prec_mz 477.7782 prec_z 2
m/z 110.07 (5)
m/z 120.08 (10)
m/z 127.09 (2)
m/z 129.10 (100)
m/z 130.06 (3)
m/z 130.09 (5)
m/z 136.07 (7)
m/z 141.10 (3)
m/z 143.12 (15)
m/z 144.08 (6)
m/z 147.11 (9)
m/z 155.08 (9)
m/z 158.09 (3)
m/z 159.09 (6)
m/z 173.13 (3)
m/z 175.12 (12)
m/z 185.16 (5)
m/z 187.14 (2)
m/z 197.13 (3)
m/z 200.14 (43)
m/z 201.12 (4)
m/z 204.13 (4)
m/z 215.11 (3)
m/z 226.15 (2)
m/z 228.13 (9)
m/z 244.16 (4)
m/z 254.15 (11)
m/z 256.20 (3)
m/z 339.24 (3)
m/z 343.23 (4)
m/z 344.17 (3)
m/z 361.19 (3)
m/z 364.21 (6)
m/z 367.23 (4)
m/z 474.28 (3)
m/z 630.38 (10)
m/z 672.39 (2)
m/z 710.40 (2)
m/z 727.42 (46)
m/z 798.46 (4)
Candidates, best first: {"[Carbamidomethyl]-VAPGVIWR": "strong"}
Modifications: carbamidomethylation on the N-terminus
Theoretical neutral mass: 953.5447 Da
Bond coverage: 5 of 7
Measured neutral mass: 953.542 Da
Stretches of unproven order: P3-V5
Peak identities: 129.10 a1 | 727.42 y6 | 200.14 a2 | 175.12 y1 | 254.15 internal-PGV | 155.08 internal-PG | 228.13 b2 | 364.21 y6++ | 159.09 imm W | 798.46 y7 | 367.23 internal-PGVI | 474.28 y3 | 158.09 y1-NH3 | 344.17 y2-NH3 | 361.19 y2 | 710.40 y6-NH3 | 127.09 internal-PG-CO

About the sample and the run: Proteins were digested with trypsin. How were the spectra acquired? On Q Exactive HF, using HCD.